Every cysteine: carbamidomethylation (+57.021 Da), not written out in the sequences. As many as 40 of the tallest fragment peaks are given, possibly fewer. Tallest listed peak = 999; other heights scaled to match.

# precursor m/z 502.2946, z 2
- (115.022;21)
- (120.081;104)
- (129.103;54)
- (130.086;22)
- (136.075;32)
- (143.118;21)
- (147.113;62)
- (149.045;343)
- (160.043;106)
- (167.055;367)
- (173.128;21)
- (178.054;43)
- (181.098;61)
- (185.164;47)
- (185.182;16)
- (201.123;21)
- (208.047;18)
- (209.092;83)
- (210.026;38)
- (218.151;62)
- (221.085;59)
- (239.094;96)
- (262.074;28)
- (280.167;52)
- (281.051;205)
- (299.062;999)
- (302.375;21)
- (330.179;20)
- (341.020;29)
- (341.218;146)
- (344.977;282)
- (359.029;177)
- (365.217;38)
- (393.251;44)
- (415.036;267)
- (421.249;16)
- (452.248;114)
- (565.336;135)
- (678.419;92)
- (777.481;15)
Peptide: EPVLLSFAK
Est. probability: 99%
Intensity explained: 19%; Neutral mass: 1002.575 Da; Order taken from the database: E1-P2
Assignments: 565.336 [y5] | 452.248 [y4] | 120.081 [imm(F)] | 678.419 [y6] | 209.092 [b2-H2O] | 218.151 [y2] | 147.113 [y1] | 129.103 [y1-H2O] | 365.217 [y3] | 130.086 [y1-NH3] | 201.123 [y2-NH3] | 421.249 [b4-H2O] | 777.481 [y7]

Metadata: For digestion, trypsin was used. Spectrometer: Orbitrap Fusion. Peaks come from MaxQuant's processed lists, in which most multiply charged fragments are given as 1+.